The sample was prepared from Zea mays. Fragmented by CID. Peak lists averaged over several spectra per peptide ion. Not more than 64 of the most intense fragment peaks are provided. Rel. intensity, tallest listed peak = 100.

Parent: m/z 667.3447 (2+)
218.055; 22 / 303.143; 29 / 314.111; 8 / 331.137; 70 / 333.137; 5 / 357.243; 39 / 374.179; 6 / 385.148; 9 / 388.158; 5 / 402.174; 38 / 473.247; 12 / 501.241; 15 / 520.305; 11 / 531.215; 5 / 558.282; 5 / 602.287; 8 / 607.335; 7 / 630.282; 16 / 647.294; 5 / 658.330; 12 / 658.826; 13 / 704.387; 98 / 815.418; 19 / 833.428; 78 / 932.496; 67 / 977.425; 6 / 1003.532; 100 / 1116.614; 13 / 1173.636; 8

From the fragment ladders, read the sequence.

With a charge of 2+, the precursor at m/z 667.3447 amounts to 1332.675 Da as a neutral molecule.

y ions in order from the C-terminus, measured from water plus a proton (19.018):
y ion 357.243: +338.225 = an unread stretch
y ion 520.305: +163.062 = Y
y ion 607.335: +87.030 = S
y ion 704.387: +97.052 = P
y ion 833.428: +129.041 = E
y ion 932.496: +99.068 = V
y ion 1003.532: +71.036 = A
y ion 1116.614: +113.082 = L/I
y ion 1173.636: +57.022 = G
Step from the last y ion to MH+: 160.05 = a gap, perhaps C + G

b series, reading in from the N-terminus, initial value a proton (1.007):
b2 218.055: +217.048 = a gap, perhaps C + N
b3 331.137: +113.082 = L/I
b4 402.174: +71.037 = A
b5 501.241: +99.067 = V
b6 630.282: +129.041 = E
b ion 977.425: +347.143 = an unread stretch
Mass difference, last b ion to MH+ minus H2O: 338.25 = an unread stretch

What the steps support is {160.05}GLAVEPSY{338.225}; they leave the rest open. L stands for leucine or isoleucine, which have the same mass.

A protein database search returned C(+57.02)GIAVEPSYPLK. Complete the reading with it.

C(+57.02) accounts for the 160.05 gap (calc. 160.031).
PLK accounts for the 338.225 gap (calc. 338.232).
Its calculated mass is 1332.675 Da, and the precursor gives 1332.675.

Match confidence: 99%
Peak labels: 357.243 [y3], 520.305 [y4], 607.335 [y5], 704.387 [y6], 833.428 [y7], 932.496 [y8], 1003.532 [y9], 1116.614 [y10], 1173.636 [y11], 218.055 [b2], 331.137 [b3], 402.174 [b4], 501.241 [b5], 630.282 [b6], 977.425 [b9], 815.418 [y7-18], 303.143 [a3], 374.179 [a4], 473.247 [a5], 602.287 [a6], 658.330 [precursor-18^2], 658.826 [precursor-17^2], 558.282 [PSYPL internal]